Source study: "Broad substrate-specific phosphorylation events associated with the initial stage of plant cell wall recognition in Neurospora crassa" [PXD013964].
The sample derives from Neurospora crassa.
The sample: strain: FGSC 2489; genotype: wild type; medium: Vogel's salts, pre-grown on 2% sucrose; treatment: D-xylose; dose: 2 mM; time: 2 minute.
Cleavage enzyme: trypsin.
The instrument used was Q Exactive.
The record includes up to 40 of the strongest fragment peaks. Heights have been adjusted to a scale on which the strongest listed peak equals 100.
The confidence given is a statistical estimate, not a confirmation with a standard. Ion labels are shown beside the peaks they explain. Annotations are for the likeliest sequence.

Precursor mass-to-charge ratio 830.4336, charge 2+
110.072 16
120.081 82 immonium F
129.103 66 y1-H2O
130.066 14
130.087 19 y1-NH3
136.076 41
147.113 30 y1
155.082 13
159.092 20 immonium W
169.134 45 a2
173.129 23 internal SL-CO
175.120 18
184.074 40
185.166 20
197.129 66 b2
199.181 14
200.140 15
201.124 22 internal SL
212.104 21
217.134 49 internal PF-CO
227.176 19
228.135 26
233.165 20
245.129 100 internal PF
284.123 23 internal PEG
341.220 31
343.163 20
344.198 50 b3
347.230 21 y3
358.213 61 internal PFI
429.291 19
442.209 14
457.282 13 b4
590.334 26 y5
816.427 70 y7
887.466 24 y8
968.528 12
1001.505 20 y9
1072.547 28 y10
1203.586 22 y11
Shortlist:
- VPFIMANAPEGWSLK, 0.99
Calculated monoisotopic mass: 1658.8490 Da
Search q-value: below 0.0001
Protein match: 2,3-bisphosphoglycerate-independent phosphoglycerate mutase (emp-6, Q7S5B2)
Organism: Neurospora crassa
Neutral mass: 1658.853 Da
Stretches of unproven order: V1-P2, P9-E10, G11-W12, S13-L14